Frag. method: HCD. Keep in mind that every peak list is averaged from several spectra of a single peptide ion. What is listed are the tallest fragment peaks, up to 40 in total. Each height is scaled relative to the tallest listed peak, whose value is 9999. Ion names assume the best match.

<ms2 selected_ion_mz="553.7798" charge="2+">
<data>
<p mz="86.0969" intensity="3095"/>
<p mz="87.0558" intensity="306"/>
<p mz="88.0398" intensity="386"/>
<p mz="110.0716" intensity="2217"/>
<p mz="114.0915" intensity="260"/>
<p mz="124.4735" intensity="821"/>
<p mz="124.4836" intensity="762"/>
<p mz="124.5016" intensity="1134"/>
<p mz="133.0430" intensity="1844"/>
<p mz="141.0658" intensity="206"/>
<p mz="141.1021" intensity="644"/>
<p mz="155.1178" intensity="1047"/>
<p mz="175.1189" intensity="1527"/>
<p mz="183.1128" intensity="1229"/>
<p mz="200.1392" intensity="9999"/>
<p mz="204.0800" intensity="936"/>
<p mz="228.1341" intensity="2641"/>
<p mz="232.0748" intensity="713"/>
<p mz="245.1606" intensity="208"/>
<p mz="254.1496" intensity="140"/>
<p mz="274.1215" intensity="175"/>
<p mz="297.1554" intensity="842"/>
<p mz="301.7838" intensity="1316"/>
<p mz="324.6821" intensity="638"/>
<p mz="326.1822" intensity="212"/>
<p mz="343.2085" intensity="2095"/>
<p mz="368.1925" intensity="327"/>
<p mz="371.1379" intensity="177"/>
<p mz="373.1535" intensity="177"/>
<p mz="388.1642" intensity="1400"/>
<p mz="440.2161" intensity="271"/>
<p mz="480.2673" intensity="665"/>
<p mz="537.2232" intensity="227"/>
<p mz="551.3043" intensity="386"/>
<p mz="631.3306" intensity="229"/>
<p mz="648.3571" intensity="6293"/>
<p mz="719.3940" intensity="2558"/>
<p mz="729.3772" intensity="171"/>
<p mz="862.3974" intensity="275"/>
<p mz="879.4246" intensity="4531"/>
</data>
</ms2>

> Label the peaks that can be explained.
175.1189 is y1 +R, 343.2085 is y3 +PA, 480.2673 is y4 +H, 551.3043 is y5 +A, 648.3571 is y6 +P, 324.6821 is y6++, 719.3940 is y7 +A, 879.4246 is y8 +C(cam), 440.2161 is y8++, 228.1341 is b2 +NI, 388.1642 is b3 +C(cam), 326.1822 is y3-NH3, 631.3306 is y6-NH3, 862.3974 is y8-NH3, 371.1379 is b3-NH3, 87.0558 is a1, 200.1392 is a2, 204.0800 is C(cam)A-CO internal, 232.0748 is C(cam)A internal, 274.1215 is IC(cam) internal, 86.0969 is immonium L/I, 110.0716 is immonium H, 133.0430 is immonium C(cam)

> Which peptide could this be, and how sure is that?
NIC(cam)APAHPAR
Reliability: 99%

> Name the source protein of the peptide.
Protein YeeZ (yeeZ, P0AD12), residues 211 to 220.

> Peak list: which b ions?
b2 and b3.

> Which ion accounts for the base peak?
m/z 200.1392 is a2: the first 2 residues (NI), charge 1+, minus CO.